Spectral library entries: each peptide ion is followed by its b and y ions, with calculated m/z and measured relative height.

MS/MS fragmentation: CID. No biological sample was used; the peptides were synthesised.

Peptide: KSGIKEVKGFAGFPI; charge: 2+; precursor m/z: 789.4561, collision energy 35
	229.1547;0.12 [y2]
	376.2231;0.03 [y3]
	386.2398;0.04 [b4]
	435.7740;0.02 [b8^2+]
	504.2816;0.02 [y5]
	514.3348;0.07 [b5]
	537.8190;0.02 [b10^2+]
	573.3375;0.08 [b11^2+]
	596.8398;0.01 [y11^2+]
	601.8482;0.03 [b12^2+]
	643.3774;0.05 [b6]
	653.3819;0.03 [y12^2+]
	675.3824;1.00 [b13^2+]
	681.8926;0.05 [y13^2+]
	708.3715;0.04 [y7]
	723.9088;0.29 [b14^2+]
	725.4086;0.37 [y14^2+]
	742.4457;0.15 [b7]
	836.4665;0.11 [y8]
	870.5407;0.15 [b8]
	927.5622;0.02 [b9]
	935.5349;0.08 [y9]
	1064.5775;0.07 [y10]
	1074.6306;0.15 [b10]
	1145.6677;0.12 [b11]
	1192.6725;0.09 [y11]
	1202.6892;0.09 [b12]
	1349.7576;0.73 [b13]
	1362.7780;0.02 [y13]
	1449.8101;0.01 [y14]

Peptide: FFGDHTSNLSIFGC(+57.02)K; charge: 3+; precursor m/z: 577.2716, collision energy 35
	256.1203;0.01 [y4^2+]
	295.1441;0.10 [b2]
	312.6623;0.06 [y5^2+]
	356.1783;0.04 [y6^2+]
	364.1649;0.23 [y3]
	396.6692;0.01 [b7^2+]
	412.7204;0.04 [y7^2+]
	453.6907;0.03 [b8^2+]
	510.2327;0.16 [b9^2+]
	511.2333;0.82 [y4]
	513.2579;0.05 [y9^2+]
	553.7487;0.18 [b10^2+]
	563.7817;0.01 [y10^2+]
	610.2908;0.17 [b11^2+]
	624.3174;0.36 [y5]
	632.3112;0.02 [y11^2+]
	683.8250;0.10 [b12^2+]
	711.3494;0.48 [y6]
	712.3357;0.18 [b13^2+]
	718.3354;1.00 [y13^2+]
	792.3311;0.16 [b7]
	824.4335;0.03 [y7]
	906.3741;0.06 [b8]
	938.4764;0.01 [y8]
	1019.4581;0.06 [b9]
	1106.4901;0.06 [b10]
	1219.5742;0.02 [b11]

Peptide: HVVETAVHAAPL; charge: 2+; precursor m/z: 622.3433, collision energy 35
	229.1547;0.36 [y2]
	237.1346;0.11 [b2]
	300.1918;0.05 [y3]
	336.2030;0.02 [b3]
	371.2289;0.02 [y4]
	390.2242;0.01 [y8^2+]
	437.2325;0.15 [b8^2+]
	454.7455;0.01 [y9^2+]
	465.2456;0.02 [b4]
	472.7511;0.36 [b9^2+]
	504.2797;0.03 [y10^2+]
	508.2878;1.00 [y5]
	553.8138;0.07 [y11^2+]
	556.7960;0.06 [b11^2+]
	566.2933;0.06 [b5]
	607.3562;0.09 [y6]
	637.3304;0.03 [b6]
	678.3933;0.02 [y7]
	736.3988;0.10 [b7]
	779.4410;0.09 [y8]
	873.4577;0.14 [b8]
	908.4836;0.06 [y9]
	944.4948;0.10 [b9]
	1007.5520;0.32 [y10]
	1015.5320;0.92 [b10]
	1106.6205;0.03 [y11]

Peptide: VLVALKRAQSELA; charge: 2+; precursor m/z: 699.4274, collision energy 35
	203.1390;0.03 [y2]
	213.1598;0.05 [b2]
	312.2282;0.03 [b3]
	312.7258;0.02 [b6^2+]
	383.2653;0.43 [b4]
	390.7763;0.01 [b7^2+]
	419.2137;0.05 [y4]
	426.2949;0.02 [b8^2+]
	451.7563;0.09 [y8^2+]
	490.3242;0.08 [b9^2+]
	496.3493;0.23 [b5]
	508.2984;0.15 [y9^2+]
	533.8402;0.05 [b10^2+]
	543.8170;0.28 [y10^2+]
	547.2722;0.14 [y5]
	593.3511;0.08 [y11^2+]
	598.3615;0.65 [b11^2+]
	618.3093;0.08 [y6]
	624.4443;0.08 [b6]
	649.8932;0.03 [y12^2+]
	654.9036;1.00 [b12^2+]
	774.4105;0.75 [y7]
	780.5454;0.29 [b7]
	851.5825;0.26 [b8]
	902.5054;0.96 [y8]
	979.6411;0.49 [b9]
	1015.5895;0.89 [y9]
	1066.6731;0.05 [b10]
	1195.7157;0.08 [b11]

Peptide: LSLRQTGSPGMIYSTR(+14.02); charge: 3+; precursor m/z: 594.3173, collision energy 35
	189.1346;0.02 [y1]
	270.6425;0.02 [y4^2+]
	290.1823;0.04 [y2]
	327.1845;0.05 [y5^2+]
	350.2110;0.01 [b6^2+]
	377.2143;0.25 [y3]
	378.7218;0.05 [b7^2+]
	392.7047;0.03 [y6^2+]
	422.2378;0.05 [b8^2+]
	469.7419;0.98 [y8^2+]
	470.3085;0.64 [b4]
	499.2749;0.14 [b10^2+]
	513.2579;0.09 [y9^2+]
	540.2776;1.00 [y4]
	541.7686;0.38 [y10^2+]
	564.7952;0.30 [b11^2+]
	598.3671;0.03 [b5]
	621.3372;0.75 [b12^2+]
	653.3617;0.43 [y5]
	656.3217;0.02 [y12^2+]
	699.4148;0.04 [b6]
	702.8688;0.16 [b13^2+]
	734.3723;0.03 [y13^2+]
	746.3848;0.06 [b14^2+]
	756.4363;0.06 [b7]
	784.4022;0.08 [y6]
	790.9143;0.07 [y14^2+]
	796.9087;0.01 [b15^2+]
	834.4303;0.06 [y15^2+]
	841.4236;0.12 [y7]
	843.4683;0.57 [b8]
	938.4764;0.13 [y8]
	940.5211;0.02 [b9]
	997.5425;0.04 [b10]
	1128.5830;0.08 [b11]